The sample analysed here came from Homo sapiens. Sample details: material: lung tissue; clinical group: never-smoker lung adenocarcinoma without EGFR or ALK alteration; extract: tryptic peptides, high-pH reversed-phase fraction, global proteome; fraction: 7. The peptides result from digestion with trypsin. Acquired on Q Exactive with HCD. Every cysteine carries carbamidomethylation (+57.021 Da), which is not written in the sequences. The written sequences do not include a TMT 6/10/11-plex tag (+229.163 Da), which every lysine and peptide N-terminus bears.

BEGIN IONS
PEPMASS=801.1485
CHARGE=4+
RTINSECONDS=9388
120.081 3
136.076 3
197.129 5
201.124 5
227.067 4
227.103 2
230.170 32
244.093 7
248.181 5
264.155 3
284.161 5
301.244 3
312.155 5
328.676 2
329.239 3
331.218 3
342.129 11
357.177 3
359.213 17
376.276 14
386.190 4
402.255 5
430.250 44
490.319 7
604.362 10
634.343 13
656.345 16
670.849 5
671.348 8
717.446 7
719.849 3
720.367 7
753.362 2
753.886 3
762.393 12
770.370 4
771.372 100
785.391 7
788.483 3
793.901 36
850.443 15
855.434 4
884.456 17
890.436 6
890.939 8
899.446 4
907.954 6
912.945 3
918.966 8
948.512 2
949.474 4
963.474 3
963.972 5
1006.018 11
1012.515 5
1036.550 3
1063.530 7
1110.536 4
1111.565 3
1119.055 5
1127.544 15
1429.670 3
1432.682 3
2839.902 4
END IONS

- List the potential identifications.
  {"EAPEDIQDLM[Oxidation]DIFGDRYCALNNK": 0.99}

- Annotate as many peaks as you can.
  120.081 [F immonium], 136.076 [Y immonium], 227.103 [int(PE)], 230.170 [cleaved tag], 244.093 [int(QD)], 331.218 [a1], 342.129 [int(PED)], 357.177 [int(DIQ)], 359.213 [b1], 376.276 [y1], 402.255 [a2], 430.250 [b2], 490.319 [y2], 604.362 [y3], 634.343 [y8^2], 656.345 [b4], 717.446 [y4], 720.367 [y10^2], 753.362 [b5-H2O], 771.372 [b5], 785.391 [y11-NH3^2], 788.483 [y5], 793.901 [y11^2], 850.443 [y12^2], 884.456 [b6], 899.446 [y13-NH3^2], 907.954 [y13^2], 948.512 [y6], 1012.515 [b7], 1127.544 [b8]

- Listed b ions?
  b1, b2, b4, b5, b6, b7 and b8.